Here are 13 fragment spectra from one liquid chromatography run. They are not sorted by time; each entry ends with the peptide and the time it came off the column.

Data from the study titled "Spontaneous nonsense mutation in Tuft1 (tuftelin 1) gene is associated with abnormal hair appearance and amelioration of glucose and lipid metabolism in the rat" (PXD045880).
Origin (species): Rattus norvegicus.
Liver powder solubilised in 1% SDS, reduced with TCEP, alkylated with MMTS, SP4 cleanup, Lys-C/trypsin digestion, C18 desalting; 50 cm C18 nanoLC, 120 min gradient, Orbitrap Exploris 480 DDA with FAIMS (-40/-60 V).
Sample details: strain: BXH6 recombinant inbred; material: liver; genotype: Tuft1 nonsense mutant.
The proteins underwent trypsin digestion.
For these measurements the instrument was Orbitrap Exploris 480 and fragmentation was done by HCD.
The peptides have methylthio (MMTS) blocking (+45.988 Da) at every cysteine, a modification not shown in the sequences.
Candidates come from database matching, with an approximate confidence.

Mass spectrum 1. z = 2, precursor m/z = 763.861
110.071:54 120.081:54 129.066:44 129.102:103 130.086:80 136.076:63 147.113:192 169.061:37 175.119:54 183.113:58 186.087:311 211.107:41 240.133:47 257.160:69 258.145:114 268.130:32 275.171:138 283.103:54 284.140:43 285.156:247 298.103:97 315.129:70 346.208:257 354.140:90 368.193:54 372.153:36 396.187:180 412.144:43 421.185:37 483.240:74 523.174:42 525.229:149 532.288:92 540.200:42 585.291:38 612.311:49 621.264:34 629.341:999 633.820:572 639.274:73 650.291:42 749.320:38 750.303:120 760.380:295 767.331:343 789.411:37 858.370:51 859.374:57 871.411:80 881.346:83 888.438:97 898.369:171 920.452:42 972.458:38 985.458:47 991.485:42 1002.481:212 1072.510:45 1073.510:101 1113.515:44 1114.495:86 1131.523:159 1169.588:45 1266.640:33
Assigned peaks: 147.113 y1 +K | 275.171 y2 +Q | 346.208 y3 +A | 532.288 y4 +W | 629.341 y5 +P | 760.380 y6 +M | 888.438 y7 +Q | 1002.481 y8 +N | 1131.523 y9 +E | 211.107 b2 +[Gln->pyro-Glu]-QV | 268.130 b3 +G | 396.187 b4 +Q | 525.229 b5 +E | 639.274 b6 +N | 767.331 b7 +Q | 898.369 b8 +M | 129.102 y1-H2O | 130.086 y1-NH3 | 257.160 y2-H2O | 258.145 y2-NH3 | 612.311 y5-NH3 | 871.411 y7-NH3 | 985.458 y8-NH3 | 1113.515 y9-H2O | 1114.495 y9-NH3 | 650.291 y11-NH3^2 | 621.264 b6-H2O | 749.320 b7-H2O | 750.303 b7-NH3 | 881.346 b8-NH3 | 183.113 a2 | 240.133 a3 | 368.193 a4 | 186.087 int. GQ | 284.140 int. PW | 285.156 int. VGQ | 315.129 int. GQE | 354.140 int. QEN-H2O | 372.153 int. QEN
Peptide call: [Gln->pyro-Glu]-QVGQENQMPWAQK 99%
Recorded at 78.7 min

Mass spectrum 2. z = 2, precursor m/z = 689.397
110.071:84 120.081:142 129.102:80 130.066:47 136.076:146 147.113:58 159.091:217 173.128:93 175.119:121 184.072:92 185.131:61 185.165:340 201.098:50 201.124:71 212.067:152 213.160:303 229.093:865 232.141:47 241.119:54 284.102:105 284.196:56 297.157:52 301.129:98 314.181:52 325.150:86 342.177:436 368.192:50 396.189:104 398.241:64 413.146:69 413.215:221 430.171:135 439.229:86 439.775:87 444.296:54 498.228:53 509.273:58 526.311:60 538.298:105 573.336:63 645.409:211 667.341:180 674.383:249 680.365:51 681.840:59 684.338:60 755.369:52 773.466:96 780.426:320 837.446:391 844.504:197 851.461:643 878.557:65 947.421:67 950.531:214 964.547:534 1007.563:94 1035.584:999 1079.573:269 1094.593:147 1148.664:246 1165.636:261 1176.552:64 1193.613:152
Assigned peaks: 175.119 y1 +R | 645.409 y5 | 773.466 y6 +Q | 844.504 y7 +A | 1007.563 y8 +Y | 1094.593 y9 +S | 1165.636 y10 +A | 213.160 b2 +VL | 284.196 b3 +A | 185.165 a2 | 120.081 Imm-F | 136.076 Imm-Y
Peptide call: VLASYAQPIFLR 99%
Apparently also in the isolation window: NNIALALEVTYR (2+), giving 229.093 b2 | 342.177 b3 | 413.215 b4 | 439.229 y3 | 538.298 y4 | 667.341 y5 | 780.426 y6 | 851.461 y7 | 964.547 y8 | 1035.584 y9 | 1148.664 y10
Recorded at 87.6 min

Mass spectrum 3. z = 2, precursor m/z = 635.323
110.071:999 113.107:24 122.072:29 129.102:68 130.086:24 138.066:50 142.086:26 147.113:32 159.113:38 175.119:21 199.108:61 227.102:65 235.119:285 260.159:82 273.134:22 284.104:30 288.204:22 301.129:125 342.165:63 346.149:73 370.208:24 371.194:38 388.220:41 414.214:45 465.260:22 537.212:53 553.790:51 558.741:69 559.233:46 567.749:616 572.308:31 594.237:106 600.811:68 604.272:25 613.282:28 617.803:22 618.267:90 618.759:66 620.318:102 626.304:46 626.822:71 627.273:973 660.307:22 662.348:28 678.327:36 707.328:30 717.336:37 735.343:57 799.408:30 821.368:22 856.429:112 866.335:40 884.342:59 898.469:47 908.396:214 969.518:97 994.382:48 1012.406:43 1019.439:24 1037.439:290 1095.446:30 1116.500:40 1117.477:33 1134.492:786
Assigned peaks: 175.119 y1 +R | 288.204 y2 +L | 662.348 y6 | 799.408 y7 +H | 856.429 y8 +G | 969.518 y9 +L | 553.790 y10^2 +H | 301.129 b2 +YH | 414.214 b3 +L | 273.134 a2 | 110.071 Imm-H
Peptide call: YHLGHASSELR 99%
Recorded at 24.8 min

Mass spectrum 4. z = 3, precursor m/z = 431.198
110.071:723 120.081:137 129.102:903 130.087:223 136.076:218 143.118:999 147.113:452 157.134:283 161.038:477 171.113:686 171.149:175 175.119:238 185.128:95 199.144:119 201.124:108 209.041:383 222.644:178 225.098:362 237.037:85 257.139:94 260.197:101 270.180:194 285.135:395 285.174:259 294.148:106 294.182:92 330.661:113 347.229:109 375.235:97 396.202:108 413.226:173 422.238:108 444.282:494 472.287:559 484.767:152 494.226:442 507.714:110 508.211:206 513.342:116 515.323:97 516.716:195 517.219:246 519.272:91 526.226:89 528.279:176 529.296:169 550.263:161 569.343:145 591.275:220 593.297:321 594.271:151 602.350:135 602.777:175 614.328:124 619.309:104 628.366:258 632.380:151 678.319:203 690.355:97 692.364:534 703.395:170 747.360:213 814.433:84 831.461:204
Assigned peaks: 147.113 y1 +K | 260.197 y2 +L | 347.229 y3 +S | 444.282 y4 +P | 222.644 y4^2 | 515.323 y5 +A | 602.350 y6 +S | 703.395 y7 +T | 831.461 y8 +Q | 484.767 y9^2 +H | 528.279 y10^2 +S | 602.777 y11^2 +C | 237.037 b2 +SC | 129.102 y1-H2O | 130.087 y1-NH3 | 814.433 y8-NH3 | 519.272 y10-H2O^2 | 594.271 y11-NH3^2 | 209.041 a2 | 110.071 Imm-H
Peptide call: SCSHQTSAPSLK 99%
Recorded at 24.7 min

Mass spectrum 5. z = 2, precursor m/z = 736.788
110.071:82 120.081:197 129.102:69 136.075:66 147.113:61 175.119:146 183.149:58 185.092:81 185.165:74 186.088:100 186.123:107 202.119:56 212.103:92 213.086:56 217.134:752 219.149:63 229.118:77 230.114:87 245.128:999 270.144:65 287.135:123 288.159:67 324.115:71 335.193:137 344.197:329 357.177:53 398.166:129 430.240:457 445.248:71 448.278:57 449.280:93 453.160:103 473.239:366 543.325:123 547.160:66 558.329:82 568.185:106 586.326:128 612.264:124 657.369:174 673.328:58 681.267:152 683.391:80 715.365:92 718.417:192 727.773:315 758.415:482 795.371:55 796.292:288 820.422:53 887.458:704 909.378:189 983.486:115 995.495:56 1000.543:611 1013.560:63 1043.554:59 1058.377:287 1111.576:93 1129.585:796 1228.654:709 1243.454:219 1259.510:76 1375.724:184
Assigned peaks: 175.119 y1 +R | 324.115 y2 +C | 453.160 y3 +E | 568.185 y4 +D | 681.267 y5 +I | 796.292 y6 +D | 909.378 y7 +L | 1058.377 y8 +C | 1243.454 y10 +GQ | 230.114 b2 +QT | 287.135 b3 +G | 212.103 b2-H2O | 213.086 b2-NH3 | 398.166 b4-NH3 | 547.160 b5-NH3 | 202.119 a2 | 727.773 prec-H2O^2
Peptide call: QTGQCLDIDECR 99%
Recorded at 78.2 min

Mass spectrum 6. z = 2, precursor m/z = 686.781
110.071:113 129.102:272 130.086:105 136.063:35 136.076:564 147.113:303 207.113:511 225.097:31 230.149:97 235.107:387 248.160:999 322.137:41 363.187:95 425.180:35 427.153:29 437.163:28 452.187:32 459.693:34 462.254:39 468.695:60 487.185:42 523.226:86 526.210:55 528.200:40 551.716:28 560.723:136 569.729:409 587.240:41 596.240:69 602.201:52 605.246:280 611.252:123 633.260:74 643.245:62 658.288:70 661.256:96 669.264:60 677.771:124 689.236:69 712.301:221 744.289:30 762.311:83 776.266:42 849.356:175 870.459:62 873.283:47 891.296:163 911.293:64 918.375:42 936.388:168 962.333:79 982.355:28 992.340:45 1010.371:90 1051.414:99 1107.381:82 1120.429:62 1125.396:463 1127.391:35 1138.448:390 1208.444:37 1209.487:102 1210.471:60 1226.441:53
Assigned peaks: 147.113 y1 +K | 248.160 y2 +T | 363.187 y3 +D | 462.254 y4 +V | 611.252 y5 +C | 712.301 y6 +T | 849.356 y7 +H | 425.180 y7^2 | 936.388 y8 +S | 468.695 y8^2 | 1051.414 y9 +D | 526.210 y9^2 | 1138.448 y10 +S | 569.729 y10^2 | 1209.487 y11 +A | 605.246 y11^2 | 235.107 b2 +YA | 322.137 b3 +S | 437.163 b4 +D | 661.256 b6 +SH | 762.311 b7 +T | 911.293 b8 +C | 1010.371 b9 +V | 1125.396 b10 +D | 1226.441 b11 +T | 129.102 y1-H2O | 130.086 y1-NH3 | 230.149 y2-H2O | 918.375 y8-H2O | 459.693 y8-H2O^2 | 1120.429 y10-H2O | 560.723 y10-H2O^2 | 596.240 y11-H2O^2 | 643.245 b6-H2O | 744.289 b7-H2O | 1107.381 b10-H2O | 1208.444 b11-H2O | 207.113 a2 | 633.260 a6 | 677.771 prec-H2O^2 | 225.097 int. SH | 427.153 int. SDSH | 110.071 Imm-H | 136.076 Imm-Y
Peptide call: YASDSHTCVDTK 99%
Recorded at 25.9 min

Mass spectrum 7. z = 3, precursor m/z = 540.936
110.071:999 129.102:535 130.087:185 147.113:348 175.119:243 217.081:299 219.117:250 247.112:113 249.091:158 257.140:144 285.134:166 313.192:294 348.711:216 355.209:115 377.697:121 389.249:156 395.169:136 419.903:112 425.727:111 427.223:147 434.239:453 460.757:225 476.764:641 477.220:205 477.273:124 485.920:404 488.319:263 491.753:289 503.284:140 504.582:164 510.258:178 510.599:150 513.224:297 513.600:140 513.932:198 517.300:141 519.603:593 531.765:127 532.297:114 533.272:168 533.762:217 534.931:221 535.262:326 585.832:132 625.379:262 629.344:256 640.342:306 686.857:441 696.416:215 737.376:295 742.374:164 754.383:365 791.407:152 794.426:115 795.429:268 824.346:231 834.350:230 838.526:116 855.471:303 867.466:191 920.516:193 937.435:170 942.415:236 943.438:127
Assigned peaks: 175.119 y1 +R | 389.249 y3 +TI | 488.319 y4 +V | 625.379 y5 +H | 313.192 y5^2 | 696.416 y6 +A | 348.711 y6^2 | 920.516 y8 +SH | 460.757 y8^2 | 517.300 y9^2 +I | 585.832 y10^2 +H | 629.344 y11^2 +S | 686.857 y12^2 +D | 737.376 y13^2 +T | 249.091 b2 +M[Oxidation]T | 519.603 prec-CH4SO^3 | 534.931 prec-H2O^3 | 535.262 prec-NH3^3 | 110.071 Imm-H
Peptide call: M[Oxidation]TDSHISHAHVTIR 99%
Recorded at 22.2 min

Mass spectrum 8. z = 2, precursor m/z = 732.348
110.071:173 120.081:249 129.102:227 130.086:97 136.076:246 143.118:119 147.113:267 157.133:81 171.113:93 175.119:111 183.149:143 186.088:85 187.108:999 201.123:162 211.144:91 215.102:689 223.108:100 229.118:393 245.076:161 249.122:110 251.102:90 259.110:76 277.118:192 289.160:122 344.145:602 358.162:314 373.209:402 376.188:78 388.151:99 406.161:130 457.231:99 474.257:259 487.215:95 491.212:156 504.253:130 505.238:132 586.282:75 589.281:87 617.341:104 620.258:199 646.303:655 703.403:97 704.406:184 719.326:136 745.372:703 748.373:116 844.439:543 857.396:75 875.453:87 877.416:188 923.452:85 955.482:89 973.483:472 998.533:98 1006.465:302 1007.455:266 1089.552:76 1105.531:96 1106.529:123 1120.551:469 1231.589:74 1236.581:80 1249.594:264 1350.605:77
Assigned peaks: 147.113 y1 +K | 373.209 y3 +PE | 474.257 y4 +T | 589.281 y5 +D | 646.303 y6 +G | 745.372 y7 +V | 844.439 y8 +V | 973.483 y9 +E | 1120.551 y10 +F | 1249.594 y11 +E | 215.102 b2 +DV | 344.145 b3 +E | 491.212 b4 +F | 620.258 b5 +E | 719.326 b6 +V | 129.102 y1-H2O | 130.086 y1-NH3 | 457.231 y4-NH3 | 1231.589 y11-H2O | 857.396 b8-H2O | 187.108 a2 | 201.123 int. VE-CO | 229.118 int. VE | 249.122 int. EF-CO | 259.110 int. EF-H2O | 277.118 int. EF | 376.188 int. VEF | 388.151 int. EFE-H2O | 406.161 int. EFE | 120.081 Imm-F
Peptide call: DVEFEVVGDTPEK 99%
Recorded at 72.3 min

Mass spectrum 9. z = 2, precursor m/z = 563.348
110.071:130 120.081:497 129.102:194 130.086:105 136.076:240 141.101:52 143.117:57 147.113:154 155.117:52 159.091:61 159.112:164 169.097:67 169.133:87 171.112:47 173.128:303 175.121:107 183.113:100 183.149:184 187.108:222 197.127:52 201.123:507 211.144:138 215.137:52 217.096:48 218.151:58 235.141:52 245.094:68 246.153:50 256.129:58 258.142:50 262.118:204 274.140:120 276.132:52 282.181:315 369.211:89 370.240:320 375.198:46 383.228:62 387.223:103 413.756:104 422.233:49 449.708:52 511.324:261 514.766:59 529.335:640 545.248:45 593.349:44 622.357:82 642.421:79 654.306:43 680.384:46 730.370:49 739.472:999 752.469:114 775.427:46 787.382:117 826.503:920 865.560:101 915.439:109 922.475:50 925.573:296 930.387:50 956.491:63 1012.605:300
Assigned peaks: 147.113 y1 +K | 218.151 y2 +A | 529.335 y5 +PTL | 642.421 y6 +L | 739.472 y7 +P | 370.240 y7^2 | 826.503 y8 +S | 413.756 y8^2 | 925.573 y9 +V | 1012.605 y10 +S | 201.123 b2 +LS | 387.223 b4 +VS | 129.102 y1-H2O | 130.086 y1-NH3 | 511.324 y5-H2O | 183.113 b2-H2O | 282.181 b3-H2O | 369.211 b4-H2O | 173.128 a2 | 159.112 int. SV-CO | 169.097 int. SV-H2O | 183.149 int. PL-CO | 187.108 int. SV | 211.144 int. PL | 256.129 int. SVS-H2O | 274.140 int. SVS | 383.228 int. PTLA
Peptide call: LSVSPLPTLAK 99%
Recorded at 74.0 min

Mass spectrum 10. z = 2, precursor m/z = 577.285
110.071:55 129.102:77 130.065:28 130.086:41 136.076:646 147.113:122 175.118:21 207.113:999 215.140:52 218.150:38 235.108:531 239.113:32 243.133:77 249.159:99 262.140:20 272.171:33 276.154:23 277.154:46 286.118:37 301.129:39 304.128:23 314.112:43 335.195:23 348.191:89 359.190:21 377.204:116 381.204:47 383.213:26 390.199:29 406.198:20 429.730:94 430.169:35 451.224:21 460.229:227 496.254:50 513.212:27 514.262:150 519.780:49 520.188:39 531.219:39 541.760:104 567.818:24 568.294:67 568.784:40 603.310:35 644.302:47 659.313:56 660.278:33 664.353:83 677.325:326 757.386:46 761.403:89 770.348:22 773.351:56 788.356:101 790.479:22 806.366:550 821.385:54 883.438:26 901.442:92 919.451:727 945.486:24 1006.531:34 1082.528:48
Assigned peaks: 147.113 y1 +K | 276.154 y2 +E | 377.204 y3 +T | 514.262 y4 +H | 677.325 y5 +Y | 806.366 y6 +E | 919.451 y7 +L | 460.229 y7^2 | 541.760 y8^2 +Y | 235.108 b2 +AY | 348.191 b3 +L | 129.102 y1-H2O | 130.086 y1-NH3 | 359.190 y3-H2O | 496.254 y4-H2O | 659.313 y5-H2O | 788.356 y6-H2O | 901.442 y7-H2O | 451.224 y7-H2O^2 | 207.113 a2 | 215.140 int. LE-CO | 239.113 int. HT | 243.133 int. LE | 249.159 int. YL-CO | 277.154 int. YL | 301.129 int. YH | 406.198 int. YLE | 430.169 int. EYH | 531.219 int. EYHT | 110.071 Imm-H | 136.076 Imm-Y
Peptide call: AYLEYHTEK 90%
Recorded at 28.7 min

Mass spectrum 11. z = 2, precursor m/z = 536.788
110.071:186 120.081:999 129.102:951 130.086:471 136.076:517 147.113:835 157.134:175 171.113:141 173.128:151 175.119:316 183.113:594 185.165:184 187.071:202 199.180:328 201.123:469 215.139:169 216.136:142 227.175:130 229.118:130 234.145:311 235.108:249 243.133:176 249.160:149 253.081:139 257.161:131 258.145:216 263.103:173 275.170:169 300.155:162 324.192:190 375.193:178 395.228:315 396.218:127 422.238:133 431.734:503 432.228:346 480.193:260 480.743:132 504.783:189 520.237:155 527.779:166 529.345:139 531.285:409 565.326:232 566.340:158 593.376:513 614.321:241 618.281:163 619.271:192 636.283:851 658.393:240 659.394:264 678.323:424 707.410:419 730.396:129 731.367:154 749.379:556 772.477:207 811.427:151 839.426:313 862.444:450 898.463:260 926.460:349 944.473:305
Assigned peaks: 147.113 y1 +K | 234.145 y2 +S | 480.193 y4 +PC | 749.379 y6 +IR | 375.193 y6^2 | 431.734 y7^2 +L | 324.192 b3 +[Gln->pyro-Glu]-QVL | 593.376 b5 +IR | 839.426 b7 +PC | 926.460 b8 +S | 129.102 y1-H2O | 130.086 y1-NH3 | 216.136 y2-H2O | 618.281 y5-H2O | 619.271 y5-NH3 | 731.367 y6-H2O | 183.113 a2 | 811.427 a7 | 898.463 a8 | 527.779 prec-H2O^2
Peptide call: [Gln->pyro-Glu]-QVLIRPCSK 99%
Recorded at 68.7 min

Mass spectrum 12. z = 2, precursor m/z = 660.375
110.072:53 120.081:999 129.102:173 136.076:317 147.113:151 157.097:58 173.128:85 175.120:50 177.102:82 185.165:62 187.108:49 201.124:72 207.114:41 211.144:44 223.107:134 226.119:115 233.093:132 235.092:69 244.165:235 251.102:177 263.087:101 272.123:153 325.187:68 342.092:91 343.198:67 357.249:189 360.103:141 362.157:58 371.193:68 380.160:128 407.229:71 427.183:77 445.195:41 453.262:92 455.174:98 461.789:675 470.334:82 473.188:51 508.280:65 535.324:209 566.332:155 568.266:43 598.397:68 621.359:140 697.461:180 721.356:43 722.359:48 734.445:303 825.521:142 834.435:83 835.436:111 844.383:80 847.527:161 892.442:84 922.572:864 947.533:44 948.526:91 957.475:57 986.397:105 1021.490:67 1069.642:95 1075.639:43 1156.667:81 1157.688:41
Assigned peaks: 147.113 y1 +K | 357.249 y3 +PL | 470.334 y4 +L | 598.397 y5 +Q | 697.461 y6 +V | 825.521 y7 +Q | 922.572 y8 +P | 461.789 y8^2 | 1069.642 y9 +F | 535.324 y9^2 | 1156.667 y10 +S | 251.102 b2 +YS | 129.102 y1-H2O | 233.093 b2-H2O | 380.160 b3-H2O | 223.107 a2 | 211.144 int. LP | 226.119 int. PQ | 325.187 int. PQV | 566.332 int. PQVQL | 120.081 Imm-F | 136.076 Imm-Y
Peptide call: YSFPQVQLPLK 99%
Apparently also in the isolation window: GVDVIIEM[Oxidation]LANK (2+), giving 157.097 b2 | 272.123 b3 | 371.193 b4 | 721.356 y6 | 834.435 y7
Recorded at 94.3 min

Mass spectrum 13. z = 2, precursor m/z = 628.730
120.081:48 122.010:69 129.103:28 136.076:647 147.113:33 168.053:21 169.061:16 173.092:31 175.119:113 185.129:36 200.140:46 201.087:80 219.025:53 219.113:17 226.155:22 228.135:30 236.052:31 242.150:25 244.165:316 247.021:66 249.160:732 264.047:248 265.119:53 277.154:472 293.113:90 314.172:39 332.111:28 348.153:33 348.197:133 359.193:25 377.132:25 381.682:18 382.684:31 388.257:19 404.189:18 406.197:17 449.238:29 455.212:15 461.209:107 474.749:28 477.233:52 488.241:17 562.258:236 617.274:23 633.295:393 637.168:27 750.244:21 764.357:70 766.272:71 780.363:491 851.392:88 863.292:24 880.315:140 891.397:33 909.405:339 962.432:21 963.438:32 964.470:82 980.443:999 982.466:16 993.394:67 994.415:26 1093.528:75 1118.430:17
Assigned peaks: 147.113 y1 +K | 244.165 y2 +P | 359.193 y3 +D | 488.241 y4 +E | 617.274 y5 +E | 766.272 y6 +C | 880.315 y7 +N | 993.394 y8 +I | 264.047 b2 +CN | 377.132 b3 +I | 129.103 y1-H2O | 226.155 y2-H2O | 863.292 y7-NH3 | 247.021 b2-NH3 | 122.010 a1 | 236.052 a2
Peptide call: CNINCEEDPK 99%
Apparently also in the isolation window: YLAEFATGNDR (2+), giving 175.119 y1 | 277.154 b2 | 404.189 y3 | 461.209 y4 | 477.233 b4 | 562.258 y5 | 633.295 y6 | 780.363 y7 | 909.405 y8 | 980.443 y9 | 1093.528 y10
Recorded at 52.9 min